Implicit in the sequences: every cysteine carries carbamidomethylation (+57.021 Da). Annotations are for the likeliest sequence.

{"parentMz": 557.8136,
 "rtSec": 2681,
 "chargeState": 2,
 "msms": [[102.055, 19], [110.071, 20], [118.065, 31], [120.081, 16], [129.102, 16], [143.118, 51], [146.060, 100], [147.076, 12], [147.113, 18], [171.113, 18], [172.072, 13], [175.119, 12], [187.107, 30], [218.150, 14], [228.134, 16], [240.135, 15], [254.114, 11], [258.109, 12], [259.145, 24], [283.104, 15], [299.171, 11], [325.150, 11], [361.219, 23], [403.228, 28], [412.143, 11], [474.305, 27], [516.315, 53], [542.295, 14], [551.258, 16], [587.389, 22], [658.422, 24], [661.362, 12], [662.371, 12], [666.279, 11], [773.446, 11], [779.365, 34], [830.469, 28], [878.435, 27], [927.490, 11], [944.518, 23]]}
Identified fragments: 143.118: a(2) | 171.113: b(2) | 175.119: y(1) | 325.150: b(4)-NH3 | 361.219: y(3) | 474.305: y(4) | 587.389: y(5) | 658.422: y(6) | 773.446: y(7) | 830.469: y(8) | 927.490: y(9)-NH3 | 944.518: y(9)
Assignment: GLNGDALIVSR
Confidence in the match: 0.99
Mods: none
Chemical formula: C47H83N15O16
Share of listed intensity explained: 30%
Residues the ladder does not order: G1-L2, V9-S10

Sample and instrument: Proteins were proteolysed with trypsin.